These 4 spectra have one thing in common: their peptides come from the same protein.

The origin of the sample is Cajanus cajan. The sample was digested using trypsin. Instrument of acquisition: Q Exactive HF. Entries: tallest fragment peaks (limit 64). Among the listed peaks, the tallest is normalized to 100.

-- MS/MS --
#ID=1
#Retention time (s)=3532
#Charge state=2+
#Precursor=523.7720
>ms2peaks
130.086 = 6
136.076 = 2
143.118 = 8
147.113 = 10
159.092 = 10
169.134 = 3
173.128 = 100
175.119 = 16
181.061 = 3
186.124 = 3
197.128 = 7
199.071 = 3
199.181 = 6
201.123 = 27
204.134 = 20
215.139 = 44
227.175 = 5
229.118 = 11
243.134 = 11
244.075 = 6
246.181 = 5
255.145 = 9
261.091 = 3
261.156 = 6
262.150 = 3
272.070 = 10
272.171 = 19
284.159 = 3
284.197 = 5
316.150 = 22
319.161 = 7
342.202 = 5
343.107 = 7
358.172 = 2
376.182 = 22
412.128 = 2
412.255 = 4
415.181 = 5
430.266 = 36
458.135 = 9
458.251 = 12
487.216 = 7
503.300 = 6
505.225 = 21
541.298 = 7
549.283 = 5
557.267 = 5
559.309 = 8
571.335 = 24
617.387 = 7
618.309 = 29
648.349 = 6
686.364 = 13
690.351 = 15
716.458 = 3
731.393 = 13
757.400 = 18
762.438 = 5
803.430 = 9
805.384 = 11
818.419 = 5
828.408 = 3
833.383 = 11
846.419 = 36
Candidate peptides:
1. SIDILEGDGK, probability 0.99
Interpreted peaks:
- y1-NH3, 130.086
- y1, 147.113
- a2, 173.128
- y2-H2O, 186.124
- int. IL-CO, 199.181
- b2, 201.123
- y2, 204.134
- int. LE-CO, 215.139
- int. IL, 227.175
- int. ID, 229.118
- int. LE, 243.134
- b3, 316.150
- y3, 319.161
- int. IDI, 342.202
- y4-H2O, 358.172
- y4, 376.182
- int. LEGD, 415.181
- y5-H2O, 487.216
- y5, 505.225
- y6, 618.309
- y7, 731.393
- y8-H2O, 828.408
- y8, 846.419

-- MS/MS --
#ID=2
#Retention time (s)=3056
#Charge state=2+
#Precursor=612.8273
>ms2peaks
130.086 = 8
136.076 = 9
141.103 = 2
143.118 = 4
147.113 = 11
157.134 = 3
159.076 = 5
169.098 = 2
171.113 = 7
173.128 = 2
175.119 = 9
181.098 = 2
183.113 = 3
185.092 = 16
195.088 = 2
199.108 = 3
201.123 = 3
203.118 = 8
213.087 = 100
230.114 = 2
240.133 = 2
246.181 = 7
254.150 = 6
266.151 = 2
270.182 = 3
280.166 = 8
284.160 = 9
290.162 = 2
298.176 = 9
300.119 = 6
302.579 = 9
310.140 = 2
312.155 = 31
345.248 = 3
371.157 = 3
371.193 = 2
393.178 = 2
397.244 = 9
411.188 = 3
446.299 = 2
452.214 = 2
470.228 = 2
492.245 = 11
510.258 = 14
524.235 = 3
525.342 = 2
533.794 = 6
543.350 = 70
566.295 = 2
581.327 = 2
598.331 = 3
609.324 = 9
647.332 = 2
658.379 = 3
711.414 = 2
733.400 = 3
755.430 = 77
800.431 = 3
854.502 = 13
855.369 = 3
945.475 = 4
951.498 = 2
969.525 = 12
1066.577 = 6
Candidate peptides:
1. ASPDVPDPTVVK, probability 0.99
Interpreted peaks:
- y1-NH3, 130.086
- y1, 147.113
- b2, 159.076
- int. PT-CO, 171.113
- int. TV-CO, 173.128
- int. PT-H2O, 181.098
- int. TV-H2O, 183.113
- int. SP, 185.092
- int. PT, 199.108
- int. TV, 201.123
- int. PD, 213.087
- y2, 246.181
- int. PTV-H2O, 280.166
- int. PTV, 298.176
- int. SPD, 300.119
- int. PDP, 310.140
- int. PDV, 312.155
- y3, 345.248
- b4, 371.157
- int. PTVV, 397.244
- int. PDPT, 411.188
- y4, 446.299
- b5-H2O, 452.214
- b5, 470.228
- int. PDPTV, 510.258
- int. PDVPD, 524.235
- y5-H2O, 525.342
- y10^2+, 533.794
- y5, 543.350
- int. PDPTVV, 609.324
- y6, 658.379
- y7, 755.430
- y8, 854.502
- y9, 969.525
- y10, 1066.577

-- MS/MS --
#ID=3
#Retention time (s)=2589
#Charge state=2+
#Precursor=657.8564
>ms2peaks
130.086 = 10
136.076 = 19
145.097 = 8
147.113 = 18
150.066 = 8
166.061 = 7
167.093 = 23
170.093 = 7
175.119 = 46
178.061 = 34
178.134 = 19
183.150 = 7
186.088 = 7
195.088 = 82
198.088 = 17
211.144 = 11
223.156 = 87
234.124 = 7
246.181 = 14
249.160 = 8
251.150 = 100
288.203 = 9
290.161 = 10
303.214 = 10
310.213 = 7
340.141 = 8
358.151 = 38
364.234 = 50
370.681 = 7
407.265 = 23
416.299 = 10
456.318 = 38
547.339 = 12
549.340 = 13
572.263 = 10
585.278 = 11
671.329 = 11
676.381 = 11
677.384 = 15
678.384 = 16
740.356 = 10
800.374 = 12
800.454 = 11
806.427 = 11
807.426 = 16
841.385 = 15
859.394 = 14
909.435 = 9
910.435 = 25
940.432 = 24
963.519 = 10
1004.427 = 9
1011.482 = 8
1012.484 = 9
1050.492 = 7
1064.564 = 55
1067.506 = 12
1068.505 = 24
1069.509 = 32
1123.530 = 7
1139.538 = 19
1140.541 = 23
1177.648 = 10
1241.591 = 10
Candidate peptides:
1. HITYAEGSPIVK, probability 0.99
Interpreted peaks:
- y1-NH3, 130.086
- Y immonium, 136.076
- y1, 147.113
- a2, 223.156
- y2, 246.181
- b2, 251.150
- int. PIV, 310.213
- y4, 456.318
- y8, 800.454
- b8-H2O, 841.385
- b8, 859.394
- y9, 963.519
- y10, 1064.564
- y11, 1177.648

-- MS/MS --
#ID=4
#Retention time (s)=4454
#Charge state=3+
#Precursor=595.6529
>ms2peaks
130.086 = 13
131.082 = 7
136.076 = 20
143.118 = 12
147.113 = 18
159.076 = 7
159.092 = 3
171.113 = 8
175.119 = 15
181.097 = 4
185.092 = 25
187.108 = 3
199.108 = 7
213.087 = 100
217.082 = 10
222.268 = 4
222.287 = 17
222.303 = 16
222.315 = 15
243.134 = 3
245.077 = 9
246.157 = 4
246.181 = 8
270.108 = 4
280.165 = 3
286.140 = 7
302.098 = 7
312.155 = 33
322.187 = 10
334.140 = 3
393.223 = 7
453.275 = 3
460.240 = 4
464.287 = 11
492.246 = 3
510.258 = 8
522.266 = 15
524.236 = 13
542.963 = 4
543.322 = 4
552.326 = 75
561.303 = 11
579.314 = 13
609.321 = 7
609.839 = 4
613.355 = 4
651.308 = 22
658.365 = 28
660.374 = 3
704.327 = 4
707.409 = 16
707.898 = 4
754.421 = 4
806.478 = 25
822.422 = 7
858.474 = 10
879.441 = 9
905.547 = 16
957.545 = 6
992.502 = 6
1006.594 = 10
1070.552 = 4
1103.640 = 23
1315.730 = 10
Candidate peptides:
1. ASPDVPDPTVVKDFAVK, probability 0.99
Interpreted peaks:
- y1-NH3, 130.086
- a2, 131.082
- y1, 147.113
- b2, 159.076
- y2, 246.181
- int. PDV, 312.155
- int. DFA, 334.140
- y8^2+, 453.275
- y4, 464.287
- int. PDPTV, 510.258
- int. PDVPD, 524.236
- y15^3+, 542.963
- y10-H2O^2+, 543.322
- y10^2+, 552.326
- y5-H2O, 561.303
- y5, 579.314
- int. PDPTVV, 609.321
- y11^2+, 609.839
- y12^2+, 658.365
- y6, 707.409
- y13^2+, 707.898
- y7, 806.478
- y8, 905.547
- y9, 1006.594
- y10, 1103.640
- y12, 1315.730
Probable co-eluting peptide: KLIEEYEGGLEEFAR (3+, m/z 594.97): y1 175.119, y2 246.157, y3 393.223, y4 522.266, b5 613.355, y5 651.308

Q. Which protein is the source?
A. MLP-like protein 423 family (KK1_012481, A0A151TGL6).

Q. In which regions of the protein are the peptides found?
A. SIDILEGDGK (41-50), HITYAEGSPIVK (57-68), ASPDVPDPTVVK (124-135), ASPDVPDPTVVKDFAVK (124-140).

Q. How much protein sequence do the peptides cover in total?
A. Together they cover 39 out of 153 residues (25%).